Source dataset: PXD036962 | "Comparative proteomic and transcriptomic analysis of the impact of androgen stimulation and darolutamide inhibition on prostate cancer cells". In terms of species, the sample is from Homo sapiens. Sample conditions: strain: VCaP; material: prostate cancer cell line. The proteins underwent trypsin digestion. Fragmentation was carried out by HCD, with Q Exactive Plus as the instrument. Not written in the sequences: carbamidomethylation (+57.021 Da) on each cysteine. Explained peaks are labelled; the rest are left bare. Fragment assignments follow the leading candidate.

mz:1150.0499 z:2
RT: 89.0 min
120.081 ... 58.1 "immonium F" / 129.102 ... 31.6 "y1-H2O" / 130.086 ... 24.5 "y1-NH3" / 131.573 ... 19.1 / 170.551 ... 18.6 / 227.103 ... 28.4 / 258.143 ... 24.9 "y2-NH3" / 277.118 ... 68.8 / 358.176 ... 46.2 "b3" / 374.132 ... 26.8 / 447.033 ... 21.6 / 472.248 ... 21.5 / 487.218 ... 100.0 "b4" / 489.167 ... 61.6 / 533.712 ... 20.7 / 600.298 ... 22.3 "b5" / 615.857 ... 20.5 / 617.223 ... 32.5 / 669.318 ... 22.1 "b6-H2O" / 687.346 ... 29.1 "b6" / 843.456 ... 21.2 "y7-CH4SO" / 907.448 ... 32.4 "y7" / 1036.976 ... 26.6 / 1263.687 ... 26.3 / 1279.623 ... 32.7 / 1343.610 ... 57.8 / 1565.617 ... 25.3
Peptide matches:
* [Gln->pyro-Glu]-QVFEISSGEGFLDM[Oxidation]IDKEQK, probability 0.90
Modifications: cyclisation to pyroglutamate on the N-terminus and oxidation on M14; Molecular formula: C101H155N23O36S; Intensity explained: 45%; Measured neutral mass: 2298.085 Da; Order not fixed by the main ion series: Q1-F3, S7-D13, M14-K20